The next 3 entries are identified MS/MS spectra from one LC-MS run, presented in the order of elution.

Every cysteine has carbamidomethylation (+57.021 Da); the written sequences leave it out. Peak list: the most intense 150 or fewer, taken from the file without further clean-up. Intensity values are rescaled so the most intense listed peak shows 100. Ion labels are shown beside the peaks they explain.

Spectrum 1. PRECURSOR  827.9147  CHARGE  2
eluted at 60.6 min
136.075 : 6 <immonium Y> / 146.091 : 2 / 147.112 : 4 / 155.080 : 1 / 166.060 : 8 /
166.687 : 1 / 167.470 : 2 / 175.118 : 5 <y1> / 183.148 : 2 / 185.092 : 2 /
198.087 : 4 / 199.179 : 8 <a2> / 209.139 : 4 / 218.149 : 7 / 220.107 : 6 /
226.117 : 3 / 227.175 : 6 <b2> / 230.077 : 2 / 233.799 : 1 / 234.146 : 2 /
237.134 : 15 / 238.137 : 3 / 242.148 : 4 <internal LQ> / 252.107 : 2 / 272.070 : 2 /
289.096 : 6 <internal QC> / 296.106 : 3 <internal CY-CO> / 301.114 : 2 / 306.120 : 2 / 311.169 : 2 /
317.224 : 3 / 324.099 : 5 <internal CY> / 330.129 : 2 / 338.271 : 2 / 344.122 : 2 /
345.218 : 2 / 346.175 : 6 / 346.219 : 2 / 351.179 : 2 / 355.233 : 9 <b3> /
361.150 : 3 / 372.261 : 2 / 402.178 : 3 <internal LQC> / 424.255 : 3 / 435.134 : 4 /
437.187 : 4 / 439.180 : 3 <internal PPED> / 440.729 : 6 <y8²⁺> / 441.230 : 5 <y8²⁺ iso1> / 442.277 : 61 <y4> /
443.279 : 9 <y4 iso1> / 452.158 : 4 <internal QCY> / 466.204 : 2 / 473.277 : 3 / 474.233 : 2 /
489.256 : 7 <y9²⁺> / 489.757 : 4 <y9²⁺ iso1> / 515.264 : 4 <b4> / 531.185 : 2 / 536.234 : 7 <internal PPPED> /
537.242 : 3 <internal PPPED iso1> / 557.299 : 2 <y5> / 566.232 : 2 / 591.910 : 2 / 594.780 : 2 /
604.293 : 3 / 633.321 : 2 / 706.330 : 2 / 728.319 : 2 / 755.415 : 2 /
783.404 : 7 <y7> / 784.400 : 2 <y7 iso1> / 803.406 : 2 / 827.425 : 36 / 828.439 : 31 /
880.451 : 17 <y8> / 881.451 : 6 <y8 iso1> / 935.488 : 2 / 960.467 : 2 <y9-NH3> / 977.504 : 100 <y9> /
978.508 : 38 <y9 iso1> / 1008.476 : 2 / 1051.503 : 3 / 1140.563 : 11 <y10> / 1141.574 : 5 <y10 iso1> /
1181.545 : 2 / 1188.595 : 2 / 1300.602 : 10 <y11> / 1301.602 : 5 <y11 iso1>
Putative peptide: LLQCYPPPEDPAVR, 0.99
Mods: only the fixed ones
Cleavages seen: 9 of 13
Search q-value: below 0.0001
Neutral mass: 1653.815 Da

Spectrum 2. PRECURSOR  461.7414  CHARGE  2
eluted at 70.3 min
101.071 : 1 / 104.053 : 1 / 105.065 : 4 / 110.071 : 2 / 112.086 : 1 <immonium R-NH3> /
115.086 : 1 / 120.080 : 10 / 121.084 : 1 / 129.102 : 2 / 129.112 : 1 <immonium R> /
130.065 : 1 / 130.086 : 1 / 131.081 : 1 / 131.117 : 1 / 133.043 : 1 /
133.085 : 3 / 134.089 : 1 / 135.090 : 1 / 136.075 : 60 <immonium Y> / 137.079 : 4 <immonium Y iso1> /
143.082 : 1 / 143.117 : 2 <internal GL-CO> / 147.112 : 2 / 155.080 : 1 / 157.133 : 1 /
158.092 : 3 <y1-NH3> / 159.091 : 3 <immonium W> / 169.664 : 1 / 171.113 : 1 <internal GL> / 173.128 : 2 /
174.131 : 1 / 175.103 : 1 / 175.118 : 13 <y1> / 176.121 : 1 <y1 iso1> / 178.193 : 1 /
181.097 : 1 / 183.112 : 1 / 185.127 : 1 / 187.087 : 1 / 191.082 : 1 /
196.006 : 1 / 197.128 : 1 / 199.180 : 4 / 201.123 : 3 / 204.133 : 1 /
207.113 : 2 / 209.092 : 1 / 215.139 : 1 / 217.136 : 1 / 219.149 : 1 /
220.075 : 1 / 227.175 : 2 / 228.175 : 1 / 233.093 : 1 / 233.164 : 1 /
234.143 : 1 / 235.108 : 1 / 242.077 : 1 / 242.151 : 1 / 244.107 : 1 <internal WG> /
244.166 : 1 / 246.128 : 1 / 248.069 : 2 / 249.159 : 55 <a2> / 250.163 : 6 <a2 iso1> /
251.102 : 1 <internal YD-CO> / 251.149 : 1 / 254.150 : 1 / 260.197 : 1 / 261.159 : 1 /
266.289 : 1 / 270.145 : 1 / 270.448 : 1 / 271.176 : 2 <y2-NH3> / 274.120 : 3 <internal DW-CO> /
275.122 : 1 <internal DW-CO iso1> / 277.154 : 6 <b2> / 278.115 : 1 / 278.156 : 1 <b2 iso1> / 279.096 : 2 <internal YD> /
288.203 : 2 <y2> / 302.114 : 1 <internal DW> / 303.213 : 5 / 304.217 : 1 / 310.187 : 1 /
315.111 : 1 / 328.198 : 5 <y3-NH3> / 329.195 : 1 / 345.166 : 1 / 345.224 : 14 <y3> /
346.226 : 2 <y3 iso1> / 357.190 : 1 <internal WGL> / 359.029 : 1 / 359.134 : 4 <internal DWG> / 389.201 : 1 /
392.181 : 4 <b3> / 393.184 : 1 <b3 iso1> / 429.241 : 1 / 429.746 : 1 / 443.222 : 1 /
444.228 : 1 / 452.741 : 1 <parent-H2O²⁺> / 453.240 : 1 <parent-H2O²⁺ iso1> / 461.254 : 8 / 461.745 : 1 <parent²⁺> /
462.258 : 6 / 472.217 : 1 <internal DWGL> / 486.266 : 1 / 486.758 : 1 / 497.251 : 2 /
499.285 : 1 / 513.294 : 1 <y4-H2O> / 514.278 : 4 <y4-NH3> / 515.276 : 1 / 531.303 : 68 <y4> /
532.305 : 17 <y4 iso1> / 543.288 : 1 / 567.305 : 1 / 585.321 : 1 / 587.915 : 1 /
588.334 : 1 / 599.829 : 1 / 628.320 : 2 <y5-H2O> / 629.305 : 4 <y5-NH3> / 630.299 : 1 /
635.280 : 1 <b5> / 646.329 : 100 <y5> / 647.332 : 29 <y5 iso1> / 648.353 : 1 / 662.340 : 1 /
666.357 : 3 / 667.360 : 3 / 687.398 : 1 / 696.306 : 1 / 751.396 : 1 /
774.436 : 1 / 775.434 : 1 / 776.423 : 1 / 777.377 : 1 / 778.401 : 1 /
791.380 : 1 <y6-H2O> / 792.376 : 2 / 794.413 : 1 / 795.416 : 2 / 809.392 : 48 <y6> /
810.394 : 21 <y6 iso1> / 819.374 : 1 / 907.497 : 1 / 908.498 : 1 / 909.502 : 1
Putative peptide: LYDWGLR, 0.99
Mods: none
Cleavages seen: 6 of 6
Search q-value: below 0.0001
Species: Homo sapiens
Neutral mass: 921.468 Da

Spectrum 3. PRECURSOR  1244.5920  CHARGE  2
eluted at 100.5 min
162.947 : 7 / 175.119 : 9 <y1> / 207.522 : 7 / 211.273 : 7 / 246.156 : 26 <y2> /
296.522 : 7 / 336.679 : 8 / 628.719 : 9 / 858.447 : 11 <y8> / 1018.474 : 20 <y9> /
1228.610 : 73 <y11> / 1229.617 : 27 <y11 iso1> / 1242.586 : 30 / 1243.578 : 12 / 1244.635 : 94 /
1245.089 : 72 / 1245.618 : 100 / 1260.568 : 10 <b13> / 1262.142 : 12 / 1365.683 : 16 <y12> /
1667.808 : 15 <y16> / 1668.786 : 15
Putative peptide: MEAAGFTISGASHPICPVMLGDAR, 0.90
Mods: only the fixed ones
Cleavages seen: 7 of 23
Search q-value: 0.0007
Species: Homo sapiens
Neutral mass: 2487.169 Da

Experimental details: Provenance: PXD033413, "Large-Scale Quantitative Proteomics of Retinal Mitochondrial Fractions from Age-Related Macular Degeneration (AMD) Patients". The specimen is from Homo sapiens. Peptides were generated by digestion with trypsin. Data acquired on Orbitrap Fusion Lumos.